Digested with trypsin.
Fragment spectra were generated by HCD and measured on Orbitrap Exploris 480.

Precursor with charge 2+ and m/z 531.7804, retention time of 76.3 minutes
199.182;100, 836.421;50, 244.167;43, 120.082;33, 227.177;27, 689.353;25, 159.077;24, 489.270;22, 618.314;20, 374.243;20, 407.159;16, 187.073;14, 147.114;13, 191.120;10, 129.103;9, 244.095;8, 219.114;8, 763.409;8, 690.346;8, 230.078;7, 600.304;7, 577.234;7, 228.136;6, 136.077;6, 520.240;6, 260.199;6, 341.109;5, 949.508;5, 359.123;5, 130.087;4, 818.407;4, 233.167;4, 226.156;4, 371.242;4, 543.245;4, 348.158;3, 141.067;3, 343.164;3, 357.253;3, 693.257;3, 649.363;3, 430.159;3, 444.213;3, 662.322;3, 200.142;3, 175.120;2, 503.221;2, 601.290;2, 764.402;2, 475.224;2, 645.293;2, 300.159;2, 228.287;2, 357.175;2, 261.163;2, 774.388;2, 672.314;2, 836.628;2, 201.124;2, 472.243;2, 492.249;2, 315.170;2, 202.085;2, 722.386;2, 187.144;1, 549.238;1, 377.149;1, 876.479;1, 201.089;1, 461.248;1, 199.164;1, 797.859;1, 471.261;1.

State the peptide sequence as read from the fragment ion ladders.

The precursor has m/z 531.7804 and charge 2+, which gives a neutral mass of 1061.546 Da.

y series, read from the C-terminus, starting from water plus a proton (19.018):
y1 147.114: +128.096 = K
y2 244.167: +97.053 = P
y3 357.253: +113.086 = L/I
y5 649.363: +292.110 = perhaps E + Y (order unknown)
y6 763.409: +114.046 = N
y7 876.479: +113.070 = L/I
From the final y ion to the whole peptide (MH+): 186.07 = perhaps W, or A + D, or E + G (order unknown)

b fragments, read from the N-terminus, starting with one proton (1.007):
b ion 187.073: +186.066 = perhaps W, or A + D, or E + G (order unknown)
b ion 300.159: +113.086 = L/I
b ion 543.245: +243.086 = perhaps D + Q, or E + N, or G + W (order unknown)

The complement of y 649.363 lies 129.05 from b 543.245: E
The complement of y 357.253 lies 163.06 from b 543.245: Y

Combined: <gap 186.066>LNEYLPK. These steps give only the mass of each gap. Each L may be isoleucine.

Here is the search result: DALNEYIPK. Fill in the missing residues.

The gap of 186.066 is DA, calculated 186.064.
Peptide mass: 1061.539 Da (calculated).

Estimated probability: 0.99
Assigned peaks:
147.114  y1
244.167  y2
357.253  y3
649.363  y5
763.409  y6
876.479  y7
187.073  b2
300.159  b3
543.245  b5
129.103  y1-H2O
130.087  y1-NH3
226.156  y2-H2O
159.077  a2
407.159  internal NEY
136.077  immonium Y